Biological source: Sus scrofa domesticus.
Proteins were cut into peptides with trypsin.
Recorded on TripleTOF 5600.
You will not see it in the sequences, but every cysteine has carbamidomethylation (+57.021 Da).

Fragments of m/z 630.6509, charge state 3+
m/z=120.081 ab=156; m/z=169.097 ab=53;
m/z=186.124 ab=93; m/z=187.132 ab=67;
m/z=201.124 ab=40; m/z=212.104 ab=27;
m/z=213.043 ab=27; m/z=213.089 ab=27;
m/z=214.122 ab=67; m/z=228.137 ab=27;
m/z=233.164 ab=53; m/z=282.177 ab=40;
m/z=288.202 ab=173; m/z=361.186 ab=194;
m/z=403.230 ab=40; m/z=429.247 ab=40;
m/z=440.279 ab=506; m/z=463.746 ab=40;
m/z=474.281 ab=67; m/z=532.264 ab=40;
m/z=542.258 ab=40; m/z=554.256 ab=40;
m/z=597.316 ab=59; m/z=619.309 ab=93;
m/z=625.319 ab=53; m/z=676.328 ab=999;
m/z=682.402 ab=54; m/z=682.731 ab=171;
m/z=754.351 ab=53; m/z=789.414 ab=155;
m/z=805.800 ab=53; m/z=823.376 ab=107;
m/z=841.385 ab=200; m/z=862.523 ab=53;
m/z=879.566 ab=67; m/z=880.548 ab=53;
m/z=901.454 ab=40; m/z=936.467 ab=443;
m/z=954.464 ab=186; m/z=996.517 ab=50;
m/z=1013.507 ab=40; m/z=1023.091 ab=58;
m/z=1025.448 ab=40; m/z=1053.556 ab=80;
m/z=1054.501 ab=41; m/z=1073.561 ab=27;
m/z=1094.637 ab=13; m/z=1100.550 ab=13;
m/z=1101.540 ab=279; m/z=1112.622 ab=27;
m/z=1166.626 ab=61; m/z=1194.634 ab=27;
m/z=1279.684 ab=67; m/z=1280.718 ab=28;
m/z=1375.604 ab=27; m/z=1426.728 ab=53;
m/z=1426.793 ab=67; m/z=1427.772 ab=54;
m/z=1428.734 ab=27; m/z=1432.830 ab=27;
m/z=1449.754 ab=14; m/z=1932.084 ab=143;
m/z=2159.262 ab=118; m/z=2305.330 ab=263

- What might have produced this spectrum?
  TWSHLESIFIGSEDIR - 0.99

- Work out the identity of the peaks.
  120.081 → F immonium
201.124 → int. SI
288.202 → y2+
403.230 → y3+
532.264 → y4+
542.258 → b9-H2O++
597.316 → a5+
619.309 → y5+
625.319 → b5+
676.328 → y6+
754.351 → b6+
789.414 → y7+
823.376 → b7-H2O+
841.385 → b7+
936.467 → y8+
954.464 → b8+
1101.540 → b9+

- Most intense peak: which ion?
  m/z 676.328 = y6+; the last 6 residues (GSEDIR), charge 1+.

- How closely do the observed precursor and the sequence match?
  Calculated m/z: 630.6513; error: -0.6 ppm.

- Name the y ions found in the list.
  y2, y3, y4, y5, y6, y7 and y8.